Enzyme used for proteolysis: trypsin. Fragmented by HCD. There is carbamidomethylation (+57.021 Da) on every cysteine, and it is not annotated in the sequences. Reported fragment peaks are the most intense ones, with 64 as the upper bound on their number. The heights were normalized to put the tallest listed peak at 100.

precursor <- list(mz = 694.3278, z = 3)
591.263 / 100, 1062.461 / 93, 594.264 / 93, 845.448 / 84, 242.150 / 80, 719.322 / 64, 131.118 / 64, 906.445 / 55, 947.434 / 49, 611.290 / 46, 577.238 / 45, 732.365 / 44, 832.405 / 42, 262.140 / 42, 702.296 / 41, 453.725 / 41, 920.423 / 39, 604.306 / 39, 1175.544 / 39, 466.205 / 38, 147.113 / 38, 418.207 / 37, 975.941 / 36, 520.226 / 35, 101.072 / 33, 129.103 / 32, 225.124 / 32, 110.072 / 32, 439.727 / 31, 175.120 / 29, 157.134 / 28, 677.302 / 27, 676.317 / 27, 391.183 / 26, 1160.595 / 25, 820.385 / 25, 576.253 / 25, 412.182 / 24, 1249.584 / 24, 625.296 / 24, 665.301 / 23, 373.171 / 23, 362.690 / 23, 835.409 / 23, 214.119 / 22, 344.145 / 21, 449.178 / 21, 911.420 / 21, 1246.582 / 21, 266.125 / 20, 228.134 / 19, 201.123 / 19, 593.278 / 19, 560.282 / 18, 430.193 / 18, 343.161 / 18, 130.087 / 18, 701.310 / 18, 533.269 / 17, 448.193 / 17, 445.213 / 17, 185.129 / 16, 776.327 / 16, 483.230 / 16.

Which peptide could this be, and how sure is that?
LQEAHQQALDDLQAEEDK
Conf.: 0.90

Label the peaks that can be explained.
147.113 y1, 262.140 y2, 391.183 y3, 520.226 y4, 591.263 y5, 719.322 y6, 832.405 y7, 947.434 y8, 1062.461 y9, 1175.544 y10, 1246.582 y11, 820.385 y14^2, 920.423 y16^2, 242.150 b2, 835.409 b7, 418.207 b7^2, 906.445 b8, 453.725 b8^2, 1249.584 b11, 625.296 b11^2, 129.103 y1-18, 130.087 y1-17, 373.171 y3-18, 701.310 y6-18, 702.296 y6-17, 911.420 y16-18^2, 975.941 y17-17^2, 225.124 b2-17, 445.213 b8-17^2, 157.134 int(AL-28), 185.129 int(AL), 266.125 int(HQ), 344.145 int(LDD), 466.205 int(QEAH), 101.072 immonium Q, 110.072 immonium H

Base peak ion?
m/z 591.263, ion y5, the last 5 residues (AEEDK), charge 1+.

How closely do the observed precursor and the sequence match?
Calculated m/z 694.3309 implies an error of -4.5 ppm.

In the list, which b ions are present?
b2, b7, b8 and b11.

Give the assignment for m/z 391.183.
The ion y3 accounts for m/z 391.183: the last 3 residues (EDK), charge 1+.